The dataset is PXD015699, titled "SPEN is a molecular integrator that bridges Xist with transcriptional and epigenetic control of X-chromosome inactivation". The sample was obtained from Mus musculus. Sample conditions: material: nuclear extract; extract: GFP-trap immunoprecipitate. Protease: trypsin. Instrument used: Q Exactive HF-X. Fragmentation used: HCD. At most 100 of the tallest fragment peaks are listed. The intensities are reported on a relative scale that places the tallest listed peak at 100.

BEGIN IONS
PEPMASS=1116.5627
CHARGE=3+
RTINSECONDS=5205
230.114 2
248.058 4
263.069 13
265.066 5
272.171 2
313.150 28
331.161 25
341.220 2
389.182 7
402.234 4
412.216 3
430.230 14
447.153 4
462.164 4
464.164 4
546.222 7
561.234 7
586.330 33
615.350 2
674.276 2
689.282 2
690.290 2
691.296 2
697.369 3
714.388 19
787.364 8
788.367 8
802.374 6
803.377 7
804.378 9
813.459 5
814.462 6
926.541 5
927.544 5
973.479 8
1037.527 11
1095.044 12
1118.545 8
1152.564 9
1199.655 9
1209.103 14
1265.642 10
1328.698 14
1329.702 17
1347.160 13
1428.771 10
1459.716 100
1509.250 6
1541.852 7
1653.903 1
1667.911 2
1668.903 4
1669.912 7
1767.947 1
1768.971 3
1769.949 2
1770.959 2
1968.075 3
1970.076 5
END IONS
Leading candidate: TTQVPQYILDDFIQNDRAAECNIVVTQPR
Probability correct: 0.90
PTMs: none
Molecular formula: C145H231N41O48S
Mass error: +1.4 ppm
Matched intensity: 50%
Bond coverage: 10 of 28
Protein: ATP-dependent RNA helicase A (Dhx9, O70133)
Position in protein: 420-448
Species: Mus musculus
Measured neutral mass: 3346.666 Da
Order taken from the database: T1-Q3, P5-Q6, F12-C21, N22-Q27, P28-R29
Peak annotations: 272.17 y2; 926.54 y8; 1037.53 y18++; 1095.04 y19++; 1152.56 y20++; 1209.10 y21++; 1265.64 y22++; 1347.16 y23++; 1459.72 y25++; 1509.25 y26++; 331.16 b3; 430.23 b4; 313.15 b3-H2O; 412.22 b4-H2O; 402.23 a4; 230.11 internal TQ; 389.18 internal PQY; 615.35 internal PQYIL; 927.54 y8 13C